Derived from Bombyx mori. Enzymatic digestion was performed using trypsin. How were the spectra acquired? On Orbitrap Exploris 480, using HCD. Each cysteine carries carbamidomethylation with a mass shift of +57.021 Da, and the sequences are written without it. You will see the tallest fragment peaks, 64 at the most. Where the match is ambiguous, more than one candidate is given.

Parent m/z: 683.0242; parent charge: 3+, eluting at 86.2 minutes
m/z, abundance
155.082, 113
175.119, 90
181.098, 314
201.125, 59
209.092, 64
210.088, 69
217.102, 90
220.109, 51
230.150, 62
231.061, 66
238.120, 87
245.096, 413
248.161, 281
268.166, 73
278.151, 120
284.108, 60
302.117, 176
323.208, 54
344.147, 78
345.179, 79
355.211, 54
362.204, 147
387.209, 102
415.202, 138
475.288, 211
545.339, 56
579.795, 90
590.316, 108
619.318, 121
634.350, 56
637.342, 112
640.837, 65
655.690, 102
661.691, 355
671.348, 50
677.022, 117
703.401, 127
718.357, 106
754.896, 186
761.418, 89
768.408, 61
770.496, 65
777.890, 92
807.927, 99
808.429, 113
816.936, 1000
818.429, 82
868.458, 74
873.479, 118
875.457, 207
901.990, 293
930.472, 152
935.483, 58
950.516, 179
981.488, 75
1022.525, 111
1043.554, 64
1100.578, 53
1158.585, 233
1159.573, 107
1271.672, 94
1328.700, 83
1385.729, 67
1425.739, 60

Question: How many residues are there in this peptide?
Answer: 18 residues.

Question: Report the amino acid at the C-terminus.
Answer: Lysine (K).

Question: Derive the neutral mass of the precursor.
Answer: 2046.051 Da. Working: subtract the proton mass 1.00728 from the m/z, then multiply by 3.

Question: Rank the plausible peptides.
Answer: M[Oxidation]PGLPTRPSIYDIDLNTK
Match confidence: almost certain, 99%

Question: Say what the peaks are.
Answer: int. PG (155.082); b2-CH4SO (181.098); int. SI (201.125); a2 (217.102); y2-H2O (230.150); b3-CH4SO (238.120); b2 (245.096); y2 (248.161); int. PGL (268.166); b3-H2O (284.108); b3 (302.117); int. DID (344.147); y3-NH3 (345.179); int. PTR (355.211); y3 (362.204); a4 (387.209); b4 (415.202); y4 (475.288); y5 (590.316); prec-CH4SO 3+ (661.691); prec-H2O 3+ (677.022); y6 (703.401); y13 2+ (768.408); b14-H2O 2+ (777.890); y14-H2O 2+ (807.927); y14-NH3 2+ (808.429); y14 2+ (816.936); y7 (818.429); y15 2+ (873.479); y16 2+ (901.990); b9-H2O (935.483); y17 2+ (950.516); y8 (981.488)